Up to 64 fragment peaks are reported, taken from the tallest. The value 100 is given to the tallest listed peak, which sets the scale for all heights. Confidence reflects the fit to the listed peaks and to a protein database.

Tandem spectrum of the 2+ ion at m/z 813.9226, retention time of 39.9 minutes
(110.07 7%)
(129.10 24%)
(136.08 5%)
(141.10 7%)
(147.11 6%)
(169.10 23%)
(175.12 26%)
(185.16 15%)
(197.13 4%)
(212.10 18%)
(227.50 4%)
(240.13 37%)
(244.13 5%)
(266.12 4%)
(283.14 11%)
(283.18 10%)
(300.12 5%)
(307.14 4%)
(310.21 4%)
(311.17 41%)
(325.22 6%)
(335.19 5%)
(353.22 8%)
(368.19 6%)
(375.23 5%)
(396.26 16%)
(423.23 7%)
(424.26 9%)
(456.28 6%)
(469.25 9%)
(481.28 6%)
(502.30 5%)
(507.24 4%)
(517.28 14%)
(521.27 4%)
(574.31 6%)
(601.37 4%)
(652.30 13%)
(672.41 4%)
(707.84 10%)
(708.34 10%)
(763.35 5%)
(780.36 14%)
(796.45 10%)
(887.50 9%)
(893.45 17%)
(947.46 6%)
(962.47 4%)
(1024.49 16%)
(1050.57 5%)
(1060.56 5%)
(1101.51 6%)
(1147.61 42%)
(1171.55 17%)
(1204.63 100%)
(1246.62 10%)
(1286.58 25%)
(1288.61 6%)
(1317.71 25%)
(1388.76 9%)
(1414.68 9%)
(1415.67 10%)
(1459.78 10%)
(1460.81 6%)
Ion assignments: 175.12 = y1, 423.23 = y3, 652.30 = y6, 780.36 = y7, 893.45 = y8, 1024.49 = y9, 1171.55 = y10, 1286.58 = y11, 1414.68 = y12, 707.84 = y12^2, 456.28 = b4, 185.16 = a2, 708.34 = y12^2 iso1, 1415.67 = y12 iso1
Peptide call: VIKDFMIQGGDFTR - 99%
Cleavages seen: 9 of 13
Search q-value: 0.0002
Further peaks fit a co-eluting peptide: APAAIGPYSQAVLVDR (2+), giving 169.10 = b2, 240.13 = b3, 311.17 = b4, 424.26 = b5, 481.28 = b6, 502.30 = y4, 601.37 = y5, 672.41 = y6, 887.50 = y8, 1147.61 = y10, 1204.63 = y11, 1317.71 = y12, 1459.78 = y14

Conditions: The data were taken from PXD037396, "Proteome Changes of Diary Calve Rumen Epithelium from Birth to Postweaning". This one is from Bos taurus. Digestion: trypsin. Data were collected with HCD fragmentation on Q Exactive HF.